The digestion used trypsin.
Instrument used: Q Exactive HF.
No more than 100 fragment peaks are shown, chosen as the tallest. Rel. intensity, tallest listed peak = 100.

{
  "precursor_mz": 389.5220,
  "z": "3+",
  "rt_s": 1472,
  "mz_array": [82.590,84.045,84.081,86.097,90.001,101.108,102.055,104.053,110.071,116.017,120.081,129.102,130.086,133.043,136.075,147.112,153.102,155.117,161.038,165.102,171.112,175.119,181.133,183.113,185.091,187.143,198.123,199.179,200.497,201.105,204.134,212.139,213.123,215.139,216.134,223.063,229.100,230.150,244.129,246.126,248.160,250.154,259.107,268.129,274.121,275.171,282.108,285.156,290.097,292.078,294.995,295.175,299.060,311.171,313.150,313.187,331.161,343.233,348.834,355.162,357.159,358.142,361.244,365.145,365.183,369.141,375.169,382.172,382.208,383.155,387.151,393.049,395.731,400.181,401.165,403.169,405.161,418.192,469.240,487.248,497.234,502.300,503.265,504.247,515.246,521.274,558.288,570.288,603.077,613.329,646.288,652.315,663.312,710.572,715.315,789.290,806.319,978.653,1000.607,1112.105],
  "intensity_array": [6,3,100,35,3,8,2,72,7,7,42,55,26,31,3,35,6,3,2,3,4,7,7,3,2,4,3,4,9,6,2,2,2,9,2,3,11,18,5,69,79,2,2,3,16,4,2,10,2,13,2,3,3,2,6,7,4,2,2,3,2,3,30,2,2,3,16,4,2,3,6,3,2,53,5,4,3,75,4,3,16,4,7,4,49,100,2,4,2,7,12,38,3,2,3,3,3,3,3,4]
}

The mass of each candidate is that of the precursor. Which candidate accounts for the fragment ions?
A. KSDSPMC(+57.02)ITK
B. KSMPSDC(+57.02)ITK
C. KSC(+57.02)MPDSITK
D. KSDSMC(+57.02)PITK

A: KSDSPMC(+57.02)ITK. The b and y ions that match come to 11 for A, 7 for B, 5 for C and 7 for D.

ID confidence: very strong
Peaks accounted for:
521.274	y4
84.081	immonium K-NH3
248.160	y2
418.192	b4
104.053	immonium M
246.126	int C(+57.02)I-CO
129.102	y1-H2O
400.181	b4-H2O
515.246	b5
652.315	y5
147.112	y1
86.097	immonium L/I
133.043	immonium C(cam)
361.244	y3
130.086	y1-NH3
230.150	y2-H2O
497.234	b5-H2O
375.169	int C(+57.02)IT
274.121	int C(+57.02)I
292.078	int MC(+57.02)
646.288	b6
229.100	int PM
215.139	int IT
101.108	a1
503.265	y4-H2O
313.150	b3-H2O
201.105	int PM-CO
387.151	int SDSP
401.165	b4-NH3
504.247	y4-NH3
331.161	b3
187.143	int IT-CO
806.319	b7
405.161	int MC(+57.02)I
198.123	b2-H2O
487.248	a5
789.290	b7-NH3
343.233	y3-H2O
216.134	b2
185.091	int SP
290.097	int SDS
357.159	int C(+57.02)IT-H2O